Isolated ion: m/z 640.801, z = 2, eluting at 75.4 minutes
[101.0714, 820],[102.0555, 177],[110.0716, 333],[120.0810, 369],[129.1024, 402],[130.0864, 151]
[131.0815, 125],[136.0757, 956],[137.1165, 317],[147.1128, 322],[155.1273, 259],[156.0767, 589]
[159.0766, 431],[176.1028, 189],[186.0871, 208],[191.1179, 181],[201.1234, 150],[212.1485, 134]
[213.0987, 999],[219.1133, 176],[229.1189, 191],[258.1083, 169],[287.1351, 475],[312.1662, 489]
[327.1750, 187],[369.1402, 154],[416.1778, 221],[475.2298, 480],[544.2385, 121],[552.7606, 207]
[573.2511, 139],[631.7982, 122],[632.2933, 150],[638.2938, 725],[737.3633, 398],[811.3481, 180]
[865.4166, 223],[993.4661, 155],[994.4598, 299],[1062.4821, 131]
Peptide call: TGQEQVYYVGH
ID confidence: 99%
Modifications: none
Molecular formula: C57H81N15O19
Bond coverage: 9 of 10
Stretches of unproven order: T1-G2
Labelled peaks:
m/z 101.0714: immonium Q
m/z 102.0555: immonium E
m/z 110.0716: immonium H
m/z 131.0815: a2
m/z 136.0757: immonium Y
m/z 156.0767: y1
m/z 159.0766: b2
m/z 186.0871: GQ internal
m/z 213.0987: y2
m/z 258.1083: QE internal
m/z 287.1351: b3
m/z 312.1662: y3
m/z 416.1778: b4
m/z 475.2298: y4
m/z 544.2385: b5
m/z 552.7606: y9-H2O^2+
m/z 631.7982: precursor-H2O^2+
m/z 638.2938: y5
m/z 737.3633: y6
m/z 865.4166: y7
m/z 994.4598: y8

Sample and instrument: The sample was obtained from Homo sapiens. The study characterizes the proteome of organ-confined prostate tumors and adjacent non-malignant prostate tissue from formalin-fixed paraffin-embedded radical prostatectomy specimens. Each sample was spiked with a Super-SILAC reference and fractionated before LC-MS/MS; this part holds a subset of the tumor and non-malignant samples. Sample details: material: prostate tissue (FFPE radical prostatectomy); extract: whole cell protein extract, SAX fractionated; method: Super-SILAC spike-in reference, Q Exactive. Fragmentation was carried out by HCD.